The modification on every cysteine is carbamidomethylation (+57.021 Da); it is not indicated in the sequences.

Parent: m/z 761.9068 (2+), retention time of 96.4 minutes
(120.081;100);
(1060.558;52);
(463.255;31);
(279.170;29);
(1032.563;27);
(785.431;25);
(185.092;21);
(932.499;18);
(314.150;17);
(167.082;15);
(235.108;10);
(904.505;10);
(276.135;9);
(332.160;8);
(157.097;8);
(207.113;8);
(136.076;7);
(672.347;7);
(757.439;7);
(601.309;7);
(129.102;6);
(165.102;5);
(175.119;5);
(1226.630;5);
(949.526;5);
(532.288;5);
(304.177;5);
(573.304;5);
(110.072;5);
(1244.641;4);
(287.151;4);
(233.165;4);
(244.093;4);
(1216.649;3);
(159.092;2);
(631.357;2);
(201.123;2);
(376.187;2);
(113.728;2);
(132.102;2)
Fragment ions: F immonium at 120.081 | y1 at 132.102 | int(PS-CO) at 157.097 | int(PS-H2O) at 167.082 | int(PS) at 185.092 | int(SF-CO) at 207.113 | int(SF) at 235.108 | int(FQ) at 276.135 | y2 at 279.170 | b2-NH3 at 287.151 | b2 at 304.177 | int(PSF-H2O) at 314.150 | int(PSF) at 332.160 | y4 at 463.255 | y5-H2O at 573.304 | b5 at 601.309 | b6 at 672.347 | a7 at 757.439 | b7 at 785.431 | a8 at 904.505 | b8 at 932.499 | a9 at 1032.563 | b9 at 1060.558 | a11 at 1216.649 | b11-H2O at 1226.630 | b11 at 1244.641
Best candidate: FRAPEALFQPSFL
Probability correct: 0.99
PTMs: none
Formula: C74H107N17O18
Calculated monoisotopic mass: 1521.7980 Da
Matched intensity: 89%
Bond coverage: 8 of 12
Observed mass: 1521.799 Da
Order not fixed by the main ion series: F1-R2, A3-E5, P10-S11

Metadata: Cleavage enzyme: trypsin. For these measurements the instrument was Q Exactive.